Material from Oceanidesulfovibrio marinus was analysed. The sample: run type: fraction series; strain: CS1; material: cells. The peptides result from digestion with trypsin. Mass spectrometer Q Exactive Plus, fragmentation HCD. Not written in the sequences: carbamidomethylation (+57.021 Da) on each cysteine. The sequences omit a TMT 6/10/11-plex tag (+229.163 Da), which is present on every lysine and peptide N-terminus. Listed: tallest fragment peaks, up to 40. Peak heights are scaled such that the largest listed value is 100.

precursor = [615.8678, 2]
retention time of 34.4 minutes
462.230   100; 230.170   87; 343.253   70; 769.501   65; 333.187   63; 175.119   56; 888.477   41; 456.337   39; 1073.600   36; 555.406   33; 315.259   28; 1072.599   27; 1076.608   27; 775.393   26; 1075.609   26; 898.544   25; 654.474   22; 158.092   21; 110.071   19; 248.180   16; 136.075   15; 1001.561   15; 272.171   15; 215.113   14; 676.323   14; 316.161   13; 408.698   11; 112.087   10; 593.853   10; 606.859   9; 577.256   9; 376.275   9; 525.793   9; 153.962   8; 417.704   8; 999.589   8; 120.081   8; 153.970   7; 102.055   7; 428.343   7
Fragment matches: {"102.055": "imm. E", "112.087": "imm. R-NH3", "158.092": "y1-NH3", "175.119": "y1", "215.113": "y2-NH3", "230.170": "intact tag", "315.259": "a1", "316.161": "y3-NH3", "333.187": "y3", "343.253": "b1", "428.343": "a2", "456.337": "b2", "462.230": "y4", "555.406": "b3", "577.256": "y5", "606.859": "prec-H2O^2", "654.474": "b4", "676.323": "y6", "769.501": "b5", "775.393": "y7", "888.477": "y8", "898.544": "b6", "999.589": "b7"}
Likeliest peptide: LIVVDETGR, very high
Modified residues: only the fixed ones
Error: +2.3 ppm
Share of listed intensity explained: 74%
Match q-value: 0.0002
Protein's organism: Oceanidesulfovibrio marinus
Neutral mass: 1229.721 Da
Order taken from the database: none